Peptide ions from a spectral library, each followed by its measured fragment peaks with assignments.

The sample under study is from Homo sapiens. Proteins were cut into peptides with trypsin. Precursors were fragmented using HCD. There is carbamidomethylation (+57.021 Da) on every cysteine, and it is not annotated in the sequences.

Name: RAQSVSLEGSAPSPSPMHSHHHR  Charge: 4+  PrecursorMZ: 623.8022
102.055 128 imm. E
157.096 120 internal-PS-CO
175.118 105 y1
185.091 148 internal-PS
199.179 236
204.133 97
227.174 162
256.092 72
306.165 85 b6-H2O²⁺
312.176 80 y2
362.707 101 b7-H2O²⁺
436.232 119 b8²⁺
469.552 128 y12³⁺
469.886 154 y12³⁺ M+1
499.254 85 b10-H2O²⁺
510.747 190
519.740 234 y8²⁺
542.301 241 b5
567.290 93
602.780 95 y10-H2O²⁺
611.323 181 b6-H2O
611.782 518 y10²⁺
629.333 303 b6
655.298 187 y11²⁺
660.289 135
673.321 96 y5
694.817 144 y12-H2O²⁺
703.824 999 y12²⁺
739.341 88 y13²⁺
742.416 421 b7
810.382 76 y6
811.372 214 y15²⁺
834.386 186
871.458 131 b8
928.476 90 b9
997.497 205 b10-H2O
1015.512 91 b10
1020.492 329
1038.471 128 y8
1086.553 125 b11
Conf.: 99%